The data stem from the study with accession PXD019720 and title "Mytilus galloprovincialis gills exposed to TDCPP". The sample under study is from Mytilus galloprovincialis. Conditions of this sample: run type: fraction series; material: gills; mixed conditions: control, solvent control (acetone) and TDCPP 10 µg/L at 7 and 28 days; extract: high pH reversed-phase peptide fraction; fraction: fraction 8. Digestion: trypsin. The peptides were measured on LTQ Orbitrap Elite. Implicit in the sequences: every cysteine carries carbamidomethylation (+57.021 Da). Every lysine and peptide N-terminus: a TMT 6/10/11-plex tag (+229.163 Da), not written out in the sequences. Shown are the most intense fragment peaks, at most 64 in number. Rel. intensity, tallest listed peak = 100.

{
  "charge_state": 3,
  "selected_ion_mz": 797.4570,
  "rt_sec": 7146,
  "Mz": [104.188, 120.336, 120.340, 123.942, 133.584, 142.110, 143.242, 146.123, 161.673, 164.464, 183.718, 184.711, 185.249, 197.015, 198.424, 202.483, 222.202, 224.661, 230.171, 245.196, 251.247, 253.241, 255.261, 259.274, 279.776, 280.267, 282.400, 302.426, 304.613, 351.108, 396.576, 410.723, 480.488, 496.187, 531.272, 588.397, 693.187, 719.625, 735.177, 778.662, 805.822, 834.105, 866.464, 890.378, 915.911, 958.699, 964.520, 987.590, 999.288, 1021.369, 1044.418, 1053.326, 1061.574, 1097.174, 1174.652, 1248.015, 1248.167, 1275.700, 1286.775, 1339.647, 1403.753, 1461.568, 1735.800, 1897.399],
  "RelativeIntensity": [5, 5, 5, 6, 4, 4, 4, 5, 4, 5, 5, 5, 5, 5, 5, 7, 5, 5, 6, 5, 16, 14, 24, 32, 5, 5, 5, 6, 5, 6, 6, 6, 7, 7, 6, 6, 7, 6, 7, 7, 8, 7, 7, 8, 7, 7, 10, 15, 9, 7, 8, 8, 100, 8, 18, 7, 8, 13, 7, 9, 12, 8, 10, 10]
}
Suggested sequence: KSNAQQTLPSIVQQYAR - probable, 90%
Mods: only the fixed ones
Mass error: +0.3 ppm
Intensity explained: 29%
Backbone bonds with an ion: 5 of 16
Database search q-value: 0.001
Protein match: Mitochondria-eating protein C-terminal domain-containing protein (MGAL_10B052415, A0A8B6DQT5)
Taxon: Mytilus galloprovincialis
Order taken from the database: K1-Q5, S10-R17
Ions assigned:
230.171 whole tag
964.520 y8
987.590 b5
1061.574 y9
1174.652 y10
1275.700 y11
1403.753 y12